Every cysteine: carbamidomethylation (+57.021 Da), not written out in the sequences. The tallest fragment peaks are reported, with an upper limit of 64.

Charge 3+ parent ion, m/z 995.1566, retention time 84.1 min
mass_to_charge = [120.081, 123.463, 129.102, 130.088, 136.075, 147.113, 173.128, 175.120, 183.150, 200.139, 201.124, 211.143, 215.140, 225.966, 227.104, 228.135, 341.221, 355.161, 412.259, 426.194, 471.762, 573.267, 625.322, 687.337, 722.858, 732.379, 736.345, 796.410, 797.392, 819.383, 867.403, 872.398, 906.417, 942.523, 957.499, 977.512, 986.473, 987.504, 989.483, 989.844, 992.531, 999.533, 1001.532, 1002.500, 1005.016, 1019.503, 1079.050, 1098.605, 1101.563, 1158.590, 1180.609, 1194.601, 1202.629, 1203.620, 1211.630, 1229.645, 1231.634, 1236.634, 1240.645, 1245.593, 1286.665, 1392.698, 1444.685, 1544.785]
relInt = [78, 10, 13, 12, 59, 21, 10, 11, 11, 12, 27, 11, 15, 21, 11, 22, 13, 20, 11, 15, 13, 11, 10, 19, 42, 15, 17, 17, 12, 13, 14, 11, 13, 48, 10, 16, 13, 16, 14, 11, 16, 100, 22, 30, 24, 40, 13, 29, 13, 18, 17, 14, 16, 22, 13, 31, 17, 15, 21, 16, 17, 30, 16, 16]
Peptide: SILGGEYDALPEQAFYMVGPIEEVVEK (prob. 0.90)
Formula: C136H207N29O44S
Calculated monoisotopic mass: 2982.4572 Da
Precursor mass error: -3.1 ppm
Intensity explained: 53%
Backbone bonds with an ion: 12 of 26
Residues whose order the peaks leave open: S1-I2, L3-A9, P11-E12, Q13-A14, P20-I21, E22-E26
Identified fragments: y1 147.113 | y6 732.379 | y8 942.523 | y8 2+ 471.762 | y9 999.533 | y10 1098.605 | y11 1229.645 | y12 1392.698 | b2 201.124 | b9 906.417 | b10 1019.503 | b12 1245.593 | b14 1444.685 | y1-H2O 129.102 | y1-NH3 130.088 | y11-H2O 1211.630 | y14-NH3 2+ 797.392 | a2 173.128 | parent-NH3 3+ 989.483 | internal-LP-CO 183.150 | internal-LP 211.143 | internal-PE 227.104 | internal-LGG 228.135 | internal-PEQ 355.161 | internal-PEQAF 573.267 | Imm-F 120.081 | Imm-Y 136.075

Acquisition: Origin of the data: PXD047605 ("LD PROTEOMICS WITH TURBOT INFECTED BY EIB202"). Sample from Scophthalmus maximus. Experimental condition: material: liver lipid droplets; time: 48 hours post-injection; treatment: PBS injection (control). The protease here was trypsin. MS instrument: Q Exactive HF | fragmentation: HCD.